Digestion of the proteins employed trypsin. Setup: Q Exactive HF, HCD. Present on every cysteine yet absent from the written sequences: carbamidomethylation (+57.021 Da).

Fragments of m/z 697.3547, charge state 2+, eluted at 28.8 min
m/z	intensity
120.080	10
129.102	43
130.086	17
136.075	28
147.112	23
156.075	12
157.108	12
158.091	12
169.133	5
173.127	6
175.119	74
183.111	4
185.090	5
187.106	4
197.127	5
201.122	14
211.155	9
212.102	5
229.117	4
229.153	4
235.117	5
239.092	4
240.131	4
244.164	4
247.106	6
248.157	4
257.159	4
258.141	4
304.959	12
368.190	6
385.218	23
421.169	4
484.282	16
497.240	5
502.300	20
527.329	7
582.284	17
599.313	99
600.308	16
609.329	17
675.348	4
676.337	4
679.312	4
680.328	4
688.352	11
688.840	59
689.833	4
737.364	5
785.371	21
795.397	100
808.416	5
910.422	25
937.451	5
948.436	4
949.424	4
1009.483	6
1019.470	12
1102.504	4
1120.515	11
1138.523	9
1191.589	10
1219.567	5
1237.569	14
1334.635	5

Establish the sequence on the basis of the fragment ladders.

The 2+ precursor ion, m/z 697.3547, has neutral mass 1392.695 Da.

Reading from the C-terminal end, the y series starts at water plus a proton (19.018):
y1 175.119: +156.101 = R
y? 609.329: +434.210 = a stretch that the mass alone does not identify
y? 795.397: +186.068 = a gap consistent with W, or A + D, or E + G
y? 910.422: +115.025 = perhaps D
y? 1009.483: +99.061 = V
y? 1138.523: +129.040 = E
Step from the final y ion to the whole peptide (MH+): 255.18 = a gap consistent with R + V

b-ion series, N-terminus onward, starting at 1.007 (a proton):
b? 385.218: +384.211 = a stretch that the mass alone does not identify
b? 484.282: +99.064 = V
b? 599.313: +115.031 = perhaps D
b? 785.371: +186.058 = a gap consistent with A + D, or E + G
b? 948.436: +163.065 = Y
b? 1019.470: +71.034 = A
b? 1120.515: +101.045 = T
b? 1219.567: +99.052 = V
From: last b ion; to: whole peptide (MH+ - H2O); difference: 156.12 = R

So far the sequence reads [255.18 Da]EV[115.031 Da][186.058 Da]YATVR, with masses in place of the unread parts.

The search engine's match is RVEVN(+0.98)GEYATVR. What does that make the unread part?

RV accounts for the 255.18 gap (calc. 255.170).
N(+0.98) accounts for the 115.031 gap (calc. 115.027).
GE accounts for the 186.058 gap (calc. 186.064).
The whole peptide comes to 1392.700 Da, against 1392.695 measured.

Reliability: 99%
Fragment annotation:
- immonium Y, 136.08
- y1-H2O, 157.11
- y1-NH3, 158.09
- internal TV-CO, 173.13
- y1, 175.12
- internal TV-H2O, 183.11
- internal TV, 201.12
- internal VE, 229.12
- y2-NH3, 257.16
- b3-NH3, 368.19
- b3, 385.22
- internal GEYA, 421.17
- b4, 484.28
- b5-NH3, 582.28
- b5, 599.31
- y5, 609.33
- p-H2O(2+), 688.35
- p-NH3(2+), 688.84
- b7, 785.37
- y7, 795.40
- y8, 910.42
- b8, 948.44
- y9, 1009.48
- b9, 1019.47
- b10-H2O, 1102.50
- b10, 1120.52
- y10, 1138.52
- a11, 1191.59
- b11, 1219.57